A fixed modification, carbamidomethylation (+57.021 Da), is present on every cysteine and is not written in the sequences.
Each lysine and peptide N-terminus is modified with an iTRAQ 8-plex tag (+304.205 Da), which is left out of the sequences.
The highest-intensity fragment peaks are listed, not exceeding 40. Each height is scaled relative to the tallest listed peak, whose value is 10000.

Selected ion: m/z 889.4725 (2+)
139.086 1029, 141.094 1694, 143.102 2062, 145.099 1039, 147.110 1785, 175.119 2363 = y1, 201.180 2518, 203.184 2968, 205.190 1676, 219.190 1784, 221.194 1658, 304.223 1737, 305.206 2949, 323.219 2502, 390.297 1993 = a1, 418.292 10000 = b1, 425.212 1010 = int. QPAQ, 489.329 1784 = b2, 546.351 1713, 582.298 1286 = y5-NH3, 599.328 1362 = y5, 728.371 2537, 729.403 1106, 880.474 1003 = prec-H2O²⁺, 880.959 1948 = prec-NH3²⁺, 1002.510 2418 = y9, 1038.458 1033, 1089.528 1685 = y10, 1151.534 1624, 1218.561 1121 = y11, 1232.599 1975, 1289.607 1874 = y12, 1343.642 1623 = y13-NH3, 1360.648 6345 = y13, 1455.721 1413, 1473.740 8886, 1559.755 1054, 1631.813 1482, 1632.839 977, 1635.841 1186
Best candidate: LAAESTSSQPAQQR
Est. probability: 99%
Modifications: only the fixed ones
Molecular formula: C66[13C]7H124N23[15N]O27
Theoretical neutral mass: 1776.9273 Da
Precursor error: +1.8 ppm
Share of listed intensity explained: 43%
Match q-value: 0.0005
From protein: Dystrobrevin alpha (DTNA, A0A8D0QKB7)
Location: 461-474
Species: Sus scrofa
Neutral mass: 1776.930 Da
Order taken from the database: T6-Q9, P10-Q13

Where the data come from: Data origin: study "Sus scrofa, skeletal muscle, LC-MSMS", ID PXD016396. The origin of the sample is Sus scrofa domesticus. Muscle lysed in SDS/urea buffer with PMSF, reduced with TCEP, alkylated with iodoacetamide, trypsin digested, iTRAQ 8-plex labelled, pooled and fractionated; nano-LC-MS/MS on an Orbitrap instrument. Conditions of this sample: run type: fraction series; strain: Duroc x Landrace x Large White crossbred; material: longissimus dorsi skeletal muscle; multiplexed diets: control (1.31% lysine), lysine deficiency (0.83% lysine), lysine rescue, pooled reference; fraction: 10. Peptides were generated by digestion with trypsin. Instrument = Orbitrap Fusion; fragmentation = HCD.